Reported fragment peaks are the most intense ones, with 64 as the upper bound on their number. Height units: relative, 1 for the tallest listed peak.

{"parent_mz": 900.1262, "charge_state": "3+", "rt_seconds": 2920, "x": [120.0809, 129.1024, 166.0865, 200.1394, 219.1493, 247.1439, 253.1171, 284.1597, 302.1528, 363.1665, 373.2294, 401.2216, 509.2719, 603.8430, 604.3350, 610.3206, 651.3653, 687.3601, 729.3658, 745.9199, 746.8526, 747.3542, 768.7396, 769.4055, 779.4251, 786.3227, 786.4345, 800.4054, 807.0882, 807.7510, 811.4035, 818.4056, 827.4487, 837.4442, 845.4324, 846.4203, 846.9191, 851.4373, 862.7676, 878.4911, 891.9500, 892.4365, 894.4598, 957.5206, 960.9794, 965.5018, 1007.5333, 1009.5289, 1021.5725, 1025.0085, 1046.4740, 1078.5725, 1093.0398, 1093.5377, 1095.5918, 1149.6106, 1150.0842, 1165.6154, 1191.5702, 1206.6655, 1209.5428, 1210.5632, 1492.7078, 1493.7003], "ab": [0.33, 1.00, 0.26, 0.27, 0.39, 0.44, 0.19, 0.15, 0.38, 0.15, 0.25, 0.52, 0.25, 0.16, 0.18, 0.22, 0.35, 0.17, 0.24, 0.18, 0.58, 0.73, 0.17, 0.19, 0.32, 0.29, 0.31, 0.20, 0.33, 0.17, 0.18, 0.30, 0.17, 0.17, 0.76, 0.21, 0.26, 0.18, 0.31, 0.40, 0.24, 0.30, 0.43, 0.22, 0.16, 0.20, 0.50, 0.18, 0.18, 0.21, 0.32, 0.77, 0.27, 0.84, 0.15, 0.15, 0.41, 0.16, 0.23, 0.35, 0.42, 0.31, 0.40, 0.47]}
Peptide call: IGMVIHQVEAKPSVYFIKFDDDF [99%]
Modified residues: none
Chemical formula: C127H188N28O35S
Cleavages seen: 13 of 22
Neutral mass: 2697.357 Da
Residues whose order the peaks leave open: I1-M3, P12-V14, F16-I17, K18-D22
Identified fragments:
m/z 166.0865: y1
m/z 786.3227: y6
m/z 1046.4740: y8
m/z 1209.5428: y9
m/z 1492.7078: y12
m/z 746.8526: y12^2+
m/z 846.4203: y14^2+
m/z 1093.0398: y18^2+
m/z 302.1528: b3
m/z 401.2216: b4
m/z 651.3653: b6
m/z 779.4251: b7
m/z 878.4911: b8
m/z 1007.5333: b9
m/z 1078.5725: b10
m/z 1206.6655: b11
m/z 603.8430: b11^2+
m/z 687.3601: b13-NH3^2+
m/z 373.2294: a4
m/z 284.1597: PSV internal
m/z 120.0809: imm(F)
m/z 747.3542: y12^2+ iso1
m/z 846.9191: y14^2+ iso1
m/z 1493.7003: y12 iso1

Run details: Recorded for this sample: run type: standard. The technique used to fragment the peptides was HCD. The sample consists of synthetic peptides.